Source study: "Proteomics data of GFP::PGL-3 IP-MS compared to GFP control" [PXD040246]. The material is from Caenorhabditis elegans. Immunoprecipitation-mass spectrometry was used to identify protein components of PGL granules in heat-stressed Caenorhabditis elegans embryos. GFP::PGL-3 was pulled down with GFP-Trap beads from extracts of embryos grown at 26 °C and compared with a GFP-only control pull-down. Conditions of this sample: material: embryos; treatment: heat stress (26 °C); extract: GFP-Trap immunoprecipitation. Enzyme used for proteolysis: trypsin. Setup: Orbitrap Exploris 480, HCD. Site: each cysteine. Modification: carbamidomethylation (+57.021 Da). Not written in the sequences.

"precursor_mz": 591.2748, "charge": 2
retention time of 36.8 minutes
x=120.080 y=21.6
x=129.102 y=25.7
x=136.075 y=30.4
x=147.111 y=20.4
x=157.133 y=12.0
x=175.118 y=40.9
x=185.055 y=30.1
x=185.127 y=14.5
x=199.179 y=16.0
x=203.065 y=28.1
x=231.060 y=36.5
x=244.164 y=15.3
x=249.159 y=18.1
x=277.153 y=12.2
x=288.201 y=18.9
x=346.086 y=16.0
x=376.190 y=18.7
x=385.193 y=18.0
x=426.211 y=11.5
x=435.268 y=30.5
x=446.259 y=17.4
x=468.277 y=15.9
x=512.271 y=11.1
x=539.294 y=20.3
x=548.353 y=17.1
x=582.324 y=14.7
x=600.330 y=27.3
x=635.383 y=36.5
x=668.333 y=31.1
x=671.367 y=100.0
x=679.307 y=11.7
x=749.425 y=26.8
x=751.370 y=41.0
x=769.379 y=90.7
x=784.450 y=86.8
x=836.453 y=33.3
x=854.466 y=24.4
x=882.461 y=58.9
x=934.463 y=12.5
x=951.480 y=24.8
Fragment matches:
175.118 → y(1) +R
288.201 → y(2) +I
435.268 → y(3) +F
548.353 → y(4) +L
635.383 → y(5) +S
749.425 → y(6) +N
836.453 → y(7) +S
951.480 → y(8) +D
231.060 → b(2) +DD
346.086 → b(3) +D
934.463 → y(8)-NH3
203.065 → a(2)
120.080 → Imm-F
Candidate: DDDSNSLFIR
Confidence: 0.99
Modifications: none; Precursor error: -0.8 ppm; Intensity explained: 30%; Bonds covered: 8 of 9; Protein: G-patch domain and KOW motifs-containing protein homolog 1 (gkow-1, Q21924); Residues: 246-255; Neutral mass: 1180.535 Da; Stretches of unproven order: none